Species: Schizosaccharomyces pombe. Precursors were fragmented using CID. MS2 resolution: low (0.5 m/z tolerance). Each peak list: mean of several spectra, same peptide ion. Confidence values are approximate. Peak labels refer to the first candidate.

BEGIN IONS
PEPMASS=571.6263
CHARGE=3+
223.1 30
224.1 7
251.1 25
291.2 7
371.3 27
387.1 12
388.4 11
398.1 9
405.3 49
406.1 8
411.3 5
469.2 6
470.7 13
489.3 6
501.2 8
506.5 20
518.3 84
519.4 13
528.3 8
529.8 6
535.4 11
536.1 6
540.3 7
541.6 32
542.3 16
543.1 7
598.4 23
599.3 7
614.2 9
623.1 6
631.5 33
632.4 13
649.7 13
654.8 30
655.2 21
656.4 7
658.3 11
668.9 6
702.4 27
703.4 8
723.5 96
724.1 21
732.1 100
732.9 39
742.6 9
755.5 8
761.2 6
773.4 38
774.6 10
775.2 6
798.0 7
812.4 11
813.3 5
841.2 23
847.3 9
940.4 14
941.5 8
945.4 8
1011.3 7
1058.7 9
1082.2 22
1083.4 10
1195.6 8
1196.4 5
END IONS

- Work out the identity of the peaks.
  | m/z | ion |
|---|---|
| 223.1 | a2 |
| 251.1 | b2 |
| 291.2 | y3 |
| 387.1 | y8²⁺ or y4-H2O |
| 398.1 | b3 |
| 405.3 | y4 |
| 406.1 | y4 isotope |
| 469.2 | b4 |
| 470.7 | b8²⁺ |
| 501.2 | y5-NH3 |
| 506.5 | b9²⁺ |
| 518.3 | y5 |
| 519.4 | y5 isotope |
| 529.8 | y10²⁺ |
| 540.3 | b5 |
| 541.6 | b10²⁺ |
| 598.4 | b11²⁺ |
| 623.1 | y12²⁺ |
| 631.5 | y6 |
| 632.4 | y6 isotope |
| 654.8 | b12²⁺ |
| 655.2 | b6 |
| 658.3 | y13²⁺ |
| 702.4 | y7 |
| 703.4 | y7 isotope |
| 732.1 | y14²⁺ |
| 773.4 | y8 |
| 774.6 | y8 isotope |
| 841.2 | b7 |
| 940.4 | b8 |
| 941.5 | b8 isotope |
| 1011.3 | b9 |
| 1058.7 | y10 |
| 1195.6 | b11 |
| 1196.4 | b11 isotope |

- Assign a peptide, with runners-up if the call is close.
  SYFAADWVAALLNSGK (high, 99%)

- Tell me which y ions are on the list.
  y3, y4, y5, y6, y7, y8, y10, y12, y13 and y14.

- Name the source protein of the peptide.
  Importin subunit beta-1 (kap95, O13864), residues 823 to 838.

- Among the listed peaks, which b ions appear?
  b2, b3, b4, b5, b6, b7, b8, b9, b10, b11 and b12.

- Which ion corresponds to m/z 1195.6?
  At m/z 1195.6: b11, corresponding to the first 11 residues (SYFAADWVAAL), charge 1+.